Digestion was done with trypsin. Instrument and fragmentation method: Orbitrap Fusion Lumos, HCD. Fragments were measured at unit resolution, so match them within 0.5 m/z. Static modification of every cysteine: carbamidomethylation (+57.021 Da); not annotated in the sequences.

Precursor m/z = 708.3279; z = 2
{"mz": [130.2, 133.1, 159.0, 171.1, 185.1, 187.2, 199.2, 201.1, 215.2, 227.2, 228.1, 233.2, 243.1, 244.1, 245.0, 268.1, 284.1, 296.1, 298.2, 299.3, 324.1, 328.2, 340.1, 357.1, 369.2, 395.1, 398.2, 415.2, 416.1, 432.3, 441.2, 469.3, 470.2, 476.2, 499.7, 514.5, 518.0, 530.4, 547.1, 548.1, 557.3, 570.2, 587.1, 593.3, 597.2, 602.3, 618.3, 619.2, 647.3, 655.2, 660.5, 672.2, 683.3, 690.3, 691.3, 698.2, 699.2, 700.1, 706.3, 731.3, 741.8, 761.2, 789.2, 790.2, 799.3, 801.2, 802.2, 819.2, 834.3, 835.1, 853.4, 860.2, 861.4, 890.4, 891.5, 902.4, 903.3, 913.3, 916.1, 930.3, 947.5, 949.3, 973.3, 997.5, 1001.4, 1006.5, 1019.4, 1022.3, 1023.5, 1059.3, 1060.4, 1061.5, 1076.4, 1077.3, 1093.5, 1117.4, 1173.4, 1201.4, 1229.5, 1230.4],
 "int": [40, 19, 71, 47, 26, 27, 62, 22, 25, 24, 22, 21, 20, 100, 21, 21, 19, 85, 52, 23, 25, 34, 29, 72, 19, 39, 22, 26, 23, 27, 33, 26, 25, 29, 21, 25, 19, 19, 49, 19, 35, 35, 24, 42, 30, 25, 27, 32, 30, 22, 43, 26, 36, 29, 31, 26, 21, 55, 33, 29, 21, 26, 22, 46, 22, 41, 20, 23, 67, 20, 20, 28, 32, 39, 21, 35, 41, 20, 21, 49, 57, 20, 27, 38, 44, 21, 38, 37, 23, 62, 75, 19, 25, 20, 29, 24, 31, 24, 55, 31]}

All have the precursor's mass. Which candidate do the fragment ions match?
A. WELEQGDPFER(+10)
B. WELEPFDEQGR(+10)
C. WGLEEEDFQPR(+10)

C.

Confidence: secure
Identified fragments: b2+ (244.1), b3+ (357.1), y8+ (1059.3), y10+ (1229.5), y7+ (930.3), y6+ (801.2), y4+ (557.3), y10+ iso1 (1230.4), b5-H2O+ (597.2), y5+ (672.2), y1+ (185.1), b9-NH3+ (1117.4), y5-NH3+ (655.2), b8+ (1006.5), y6+ iso1 (802.2), y7-NH3+ (913.3), y8++ (530.4)